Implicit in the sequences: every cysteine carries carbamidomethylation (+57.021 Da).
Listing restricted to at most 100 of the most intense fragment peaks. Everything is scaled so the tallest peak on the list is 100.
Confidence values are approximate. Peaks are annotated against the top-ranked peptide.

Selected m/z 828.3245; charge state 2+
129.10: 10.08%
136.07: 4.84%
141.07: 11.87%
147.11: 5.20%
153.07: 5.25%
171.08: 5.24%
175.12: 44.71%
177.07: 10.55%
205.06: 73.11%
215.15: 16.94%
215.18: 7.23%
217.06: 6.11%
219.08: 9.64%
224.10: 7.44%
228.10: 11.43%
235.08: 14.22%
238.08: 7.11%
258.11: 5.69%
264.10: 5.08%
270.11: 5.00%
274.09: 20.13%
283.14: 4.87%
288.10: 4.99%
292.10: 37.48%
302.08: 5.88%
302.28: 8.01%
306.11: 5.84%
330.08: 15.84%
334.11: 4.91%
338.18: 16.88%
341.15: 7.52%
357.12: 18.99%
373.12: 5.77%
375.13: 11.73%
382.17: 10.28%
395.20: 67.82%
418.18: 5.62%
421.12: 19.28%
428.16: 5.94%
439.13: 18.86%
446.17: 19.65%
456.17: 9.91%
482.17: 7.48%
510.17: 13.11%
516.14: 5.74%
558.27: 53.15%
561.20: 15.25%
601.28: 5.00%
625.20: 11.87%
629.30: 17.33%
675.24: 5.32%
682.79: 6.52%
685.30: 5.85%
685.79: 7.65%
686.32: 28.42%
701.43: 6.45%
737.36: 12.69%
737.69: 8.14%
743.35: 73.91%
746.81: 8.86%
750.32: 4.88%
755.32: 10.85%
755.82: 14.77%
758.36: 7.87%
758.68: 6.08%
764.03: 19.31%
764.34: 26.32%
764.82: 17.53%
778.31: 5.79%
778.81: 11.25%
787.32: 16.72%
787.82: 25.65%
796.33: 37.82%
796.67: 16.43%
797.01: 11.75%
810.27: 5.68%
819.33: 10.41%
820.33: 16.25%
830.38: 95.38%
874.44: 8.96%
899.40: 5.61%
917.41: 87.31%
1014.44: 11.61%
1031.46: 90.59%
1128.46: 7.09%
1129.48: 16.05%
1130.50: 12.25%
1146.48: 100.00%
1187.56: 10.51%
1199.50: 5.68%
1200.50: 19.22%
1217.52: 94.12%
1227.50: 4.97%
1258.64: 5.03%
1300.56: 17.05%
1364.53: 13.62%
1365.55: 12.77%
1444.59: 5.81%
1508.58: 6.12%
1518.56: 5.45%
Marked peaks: 1146.48 y11, 830.38 y8, 1217.52 y12, 1031.46 y10, 917.41 y9, 743.35 y7, 205.06 b2, 395.20 y3, 558.27 y4, 175.12 y1, 796.33 parent-CH4SO++, 292.10 b3, 686.32 y6, 274.09 b3-H2O, 446.17 b5-CH4SO, 421.12 b4-H2O, 439.13 b4, 629.30 y5, 1300.56 y13-CH4SO, 338.18 y2, 561.20 b6-CH4SO, 235.08 SM(ox) internal, 510.17 b5, 141.07 b2-CH4SO, 625.20 b6, 375.13 b4-CH4SO, 1014.44 y10-NH3, 228.10 b3-CH4SO, 177.07 a2, 219.08 M(ox)A internal, 482.17 a5, 1128.46 y11-H2O, 682.79 y13++, 217.06 SM(ox)-H2O internal, 306.11 SM(ox)A internal, 899.40 y9-H2O, 675.24 b7-CH4SO, 264.10 a3, 334.11 M(ox)AD internal, 136.07 immonium Y
Putative peptide: M(ox)GSM(ox)ADNSSGGAYGYR
Estimated confidence: 99%
Modified residues: oxidation on M1 and oxidation on M4
Elemental formula: C65H98N20O27S2
Bonds covered: 14 of 15
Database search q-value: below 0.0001
From protein: Short-chain alcohol dehydrogenase-like protein (Esi_0018_0108, D7FNL5)
Taxon: Ectocarpus siliculosus
Residues the ladder does not order: M1-G2

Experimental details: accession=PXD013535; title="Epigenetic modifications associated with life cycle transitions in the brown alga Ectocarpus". Taxon: Ectocarpus siliculosus. Experimental condition: strain: Ec32; material: histones from isolated nuclei; extract: acid-extracted histones, SDS-PAGE gel band, protease digest. The digest was prepared with trypsin. The fragmentation method was HCD, and the measurements were made on Q Exactive HF-X.